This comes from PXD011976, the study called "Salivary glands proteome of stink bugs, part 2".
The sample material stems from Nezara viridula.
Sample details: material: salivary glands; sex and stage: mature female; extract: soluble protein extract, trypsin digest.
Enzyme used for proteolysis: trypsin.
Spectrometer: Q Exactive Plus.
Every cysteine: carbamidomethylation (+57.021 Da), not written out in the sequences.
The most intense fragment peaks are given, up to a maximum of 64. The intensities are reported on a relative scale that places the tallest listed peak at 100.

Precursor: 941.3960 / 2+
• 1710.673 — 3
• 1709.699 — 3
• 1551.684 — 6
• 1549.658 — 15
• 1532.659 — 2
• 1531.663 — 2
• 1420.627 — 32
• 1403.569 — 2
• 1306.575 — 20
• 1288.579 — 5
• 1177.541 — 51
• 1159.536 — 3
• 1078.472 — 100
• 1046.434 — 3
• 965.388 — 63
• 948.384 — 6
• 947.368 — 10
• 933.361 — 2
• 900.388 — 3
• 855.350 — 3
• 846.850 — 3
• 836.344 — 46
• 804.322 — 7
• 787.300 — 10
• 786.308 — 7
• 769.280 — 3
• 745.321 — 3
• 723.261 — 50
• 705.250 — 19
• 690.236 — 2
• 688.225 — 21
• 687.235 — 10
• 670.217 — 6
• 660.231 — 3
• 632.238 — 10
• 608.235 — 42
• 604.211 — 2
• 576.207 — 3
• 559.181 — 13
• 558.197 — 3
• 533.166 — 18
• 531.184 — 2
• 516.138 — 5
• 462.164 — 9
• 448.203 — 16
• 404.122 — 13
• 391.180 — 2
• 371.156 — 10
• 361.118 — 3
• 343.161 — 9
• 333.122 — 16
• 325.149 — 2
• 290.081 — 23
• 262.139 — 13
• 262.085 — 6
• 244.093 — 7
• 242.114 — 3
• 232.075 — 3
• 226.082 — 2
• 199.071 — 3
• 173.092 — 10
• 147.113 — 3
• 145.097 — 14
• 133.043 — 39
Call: TACENEVLELDCGEDK
Confidence: 99%
Molecular formula: C74H120N20O33S2; Theoretical neutral mass: 1880.7768 Da; Precursor error: +0.3 ppm; Intensity explained: 90%; Protein's organism: Nezara viridula; Observed mass: 1880.777 Da; Stretches of unproven order: T1-A2
What each peak is: imm C(cam) at 133.043; a2 at 145.097; y1 at 147.113; b2 at 173.092; EN-H2O internal at 226.082; AC internal at 232.075; EN internal at 244.093; CE-CO internal at 262.085; y2 at 262.139; CE internal at 290.081; NEV-H2O internal at 325.149; b3 at 333.122; NEV internal at 343.161; ACE internal at 361.118; y3 at 391.180; CEN internal at 404.122; y4 at 448.203; b4 at 462.164; CENE internal at 533.166; b5-H2O at 558.197; b5-NH3 at 559.181; b5 at 576.207; y5 at 608.235; b6-H2O at 687.235; b6-NH3 at 688.225; b6 at 705.250; y6 at 723.261; b7-H2O at 786.308; b7-NH3 at 787.300; b7 at 804.322; y7 at 836.344; y14²⁺ at 855.350; y8-H2O at 947.368; y8 at 965.388; y9 at 1078.472; b10 at 1159.536; y10 at 1177.541; y11-H2O at 1288.579; y11 at 1306.575; y12 at 1420.627; y13-H2O at 1531.663; y13-H2O+i at 1532.659; y13 at 1549.658; y14 at 1709.699